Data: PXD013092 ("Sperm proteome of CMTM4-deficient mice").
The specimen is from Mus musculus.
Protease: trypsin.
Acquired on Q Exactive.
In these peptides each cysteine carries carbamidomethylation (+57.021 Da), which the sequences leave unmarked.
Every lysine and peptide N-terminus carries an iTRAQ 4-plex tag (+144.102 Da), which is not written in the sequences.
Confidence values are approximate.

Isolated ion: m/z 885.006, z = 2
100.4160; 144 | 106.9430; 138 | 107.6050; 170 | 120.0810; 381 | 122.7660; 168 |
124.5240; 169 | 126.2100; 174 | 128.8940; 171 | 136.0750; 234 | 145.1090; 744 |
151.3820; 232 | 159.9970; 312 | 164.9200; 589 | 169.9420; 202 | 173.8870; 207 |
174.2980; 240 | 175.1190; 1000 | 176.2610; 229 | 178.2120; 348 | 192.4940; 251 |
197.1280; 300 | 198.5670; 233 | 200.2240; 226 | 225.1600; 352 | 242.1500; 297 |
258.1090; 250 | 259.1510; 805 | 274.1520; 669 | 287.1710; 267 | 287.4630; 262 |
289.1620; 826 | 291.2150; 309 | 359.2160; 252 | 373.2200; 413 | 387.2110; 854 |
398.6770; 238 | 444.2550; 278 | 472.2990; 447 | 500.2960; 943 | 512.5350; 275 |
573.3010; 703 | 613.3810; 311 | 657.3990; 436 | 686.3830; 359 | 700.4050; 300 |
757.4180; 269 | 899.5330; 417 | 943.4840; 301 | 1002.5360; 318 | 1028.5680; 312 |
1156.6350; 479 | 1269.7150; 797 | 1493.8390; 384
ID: NQLLQEELGALQLR
Confidence: 99%
Competing matches: none found
PTMs: only the fixed ones
Matched intensity: 42%
Source protein: Periplakin (Ppl, Q9R269)
Residues: 962-975
Taxon: Mus musculus
Measured neutral mass: 1767.997 Da
Order not shown by the fragments: E7-L8, G9-L13
Labelled peaks: 175.1190 is y1 | 500.2960 is b3 | 387.2110 is b2 | 259.1510 is b1 | 1269.7150 is y11 | 145.1090 is cleaved tag | 1156.6350 is y10 | 472.2990 is a3 | 657.3990 is y6 | 899.5330 is y8 | 1493.8390 is y13-NH3 | 1028.5680 is y9 | 613.3810 is b4 | 242.1500 is int(LGA) | 359.2160 is a2